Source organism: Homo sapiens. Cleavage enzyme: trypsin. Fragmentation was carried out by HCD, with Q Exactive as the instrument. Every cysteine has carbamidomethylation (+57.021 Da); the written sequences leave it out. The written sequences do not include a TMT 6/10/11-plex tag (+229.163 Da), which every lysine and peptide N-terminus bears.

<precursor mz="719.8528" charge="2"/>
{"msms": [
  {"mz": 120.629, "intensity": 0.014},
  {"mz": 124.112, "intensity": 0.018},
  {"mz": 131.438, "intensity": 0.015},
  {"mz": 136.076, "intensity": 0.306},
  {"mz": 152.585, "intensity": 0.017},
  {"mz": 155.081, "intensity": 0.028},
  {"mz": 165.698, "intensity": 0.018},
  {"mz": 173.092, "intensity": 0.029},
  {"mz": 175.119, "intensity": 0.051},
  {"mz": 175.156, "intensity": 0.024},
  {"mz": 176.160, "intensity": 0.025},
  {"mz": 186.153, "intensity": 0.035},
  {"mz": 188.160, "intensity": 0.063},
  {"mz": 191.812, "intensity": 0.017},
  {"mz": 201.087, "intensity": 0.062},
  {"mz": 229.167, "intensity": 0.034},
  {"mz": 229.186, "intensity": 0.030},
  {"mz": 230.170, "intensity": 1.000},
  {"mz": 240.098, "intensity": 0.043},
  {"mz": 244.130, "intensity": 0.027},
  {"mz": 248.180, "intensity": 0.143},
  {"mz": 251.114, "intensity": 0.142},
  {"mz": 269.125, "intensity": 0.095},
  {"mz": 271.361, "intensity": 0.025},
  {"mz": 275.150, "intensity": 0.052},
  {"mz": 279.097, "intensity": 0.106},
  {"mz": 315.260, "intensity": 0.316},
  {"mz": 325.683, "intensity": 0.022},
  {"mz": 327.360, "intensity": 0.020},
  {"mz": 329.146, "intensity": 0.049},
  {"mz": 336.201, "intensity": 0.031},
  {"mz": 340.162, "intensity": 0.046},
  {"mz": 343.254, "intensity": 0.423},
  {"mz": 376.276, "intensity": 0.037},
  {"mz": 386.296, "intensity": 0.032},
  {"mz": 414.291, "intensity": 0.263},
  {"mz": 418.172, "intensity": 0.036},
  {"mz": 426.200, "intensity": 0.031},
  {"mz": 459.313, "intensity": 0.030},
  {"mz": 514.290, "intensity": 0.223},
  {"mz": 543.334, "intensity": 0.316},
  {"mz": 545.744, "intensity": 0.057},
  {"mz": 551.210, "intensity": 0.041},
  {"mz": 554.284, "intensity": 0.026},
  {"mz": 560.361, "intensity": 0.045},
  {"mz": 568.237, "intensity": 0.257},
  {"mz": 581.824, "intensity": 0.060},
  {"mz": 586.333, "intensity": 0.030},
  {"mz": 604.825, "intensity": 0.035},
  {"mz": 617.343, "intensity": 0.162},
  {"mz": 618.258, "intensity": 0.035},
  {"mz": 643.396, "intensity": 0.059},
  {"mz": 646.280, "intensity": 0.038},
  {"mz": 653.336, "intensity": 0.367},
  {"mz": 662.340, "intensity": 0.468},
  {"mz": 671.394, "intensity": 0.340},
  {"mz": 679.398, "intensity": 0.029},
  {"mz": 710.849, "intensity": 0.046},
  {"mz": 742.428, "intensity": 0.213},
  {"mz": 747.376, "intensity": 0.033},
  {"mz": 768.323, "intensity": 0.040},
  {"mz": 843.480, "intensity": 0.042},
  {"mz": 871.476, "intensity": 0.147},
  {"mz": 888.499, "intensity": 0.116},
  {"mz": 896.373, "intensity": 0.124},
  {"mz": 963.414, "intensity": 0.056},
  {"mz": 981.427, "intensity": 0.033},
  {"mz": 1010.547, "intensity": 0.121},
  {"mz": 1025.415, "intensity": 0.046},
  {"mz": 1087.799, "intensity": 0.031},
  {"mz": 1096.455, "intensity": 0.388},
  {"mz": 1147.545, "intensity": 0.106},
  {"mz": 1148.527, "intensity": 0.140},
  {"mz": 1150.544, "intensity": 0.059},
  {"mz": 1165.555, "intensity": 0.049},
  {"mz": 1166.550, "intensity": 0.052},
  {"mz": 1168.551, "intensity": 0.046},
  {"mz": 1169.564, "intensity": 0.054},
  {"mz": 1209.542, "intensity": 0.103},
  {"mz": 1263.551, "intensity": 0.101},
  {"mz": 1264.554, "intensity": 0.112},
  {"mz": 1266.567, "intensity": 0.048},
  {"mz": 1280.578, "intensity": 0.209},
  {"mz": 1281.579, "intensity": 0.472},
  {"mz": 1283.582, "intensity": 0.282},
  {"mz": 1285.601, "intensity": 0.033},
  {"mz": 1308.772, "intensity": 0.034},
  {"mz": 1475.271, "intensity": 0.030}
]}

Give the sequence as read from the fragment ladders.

The neutral mass is 1437.691 Da for the 2+ precursor at m/z 719.8528.

y fragments, read from the C-terminus, starting with one water and one proton (19.018):
y ion 568.237: +549.219 = residues not identified by this step
y ion 768.323: +200.086 = possibly A + E (order not shown)
y ion 896.373: +128.050 = Q
y ion 1025.415: +129.042 = E
y ion 1096.455: +71.040 = A
Last y -> MH+ (whole peptide): 342.24 = L/I with the terminal +229.16

Starting from a proton (1.007), the b series reads from the N-terminus:
b1 343.254: +342.247 = L/I with the terminal +229.16
b2 414.291: +71.037 = A
b3 543.334: +129.043 = E
b4 671.394: +128.060 = Q
b5 742.428: +71.034 = A
b6 871.476: +129.048 = E
The gap from the last b ion to the whole peptide (MH+, less water) is 549.21, which corresponds to residues not identified by this step

Partial sequence: LAEQAE[549.219 Da]. I and L are not distinguished.

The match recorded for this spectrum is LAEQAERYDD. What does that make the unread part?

The gap of 549.219 is RYDD, calculated 549.218.
Peptide mass: 1437.694 Da (calculated).

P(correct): 99%
Peak labels: 568.237 y4; 768.323 y6; 896.373 y7; 1025.415 y8; 1096.455 y9; 343.254 b1; 414.291 b2; 543.334 b3; 671.394 b4; 742.428 b5; 871.476 b6; 514.290 b7++; 653.336 b9++; 551.210 y4-NH3; 1010.547 b7-NH3; 315.260 a1; 386.296 a2; 643.396 a4; 843.480 a6; 710.849 precursor-H2O++; 173.092 internal AE-CO; 201.087 internal AE; 279.097 internal YD; 329.146 internal AEQ; 136.076 imm(Y); 230.170 intact tag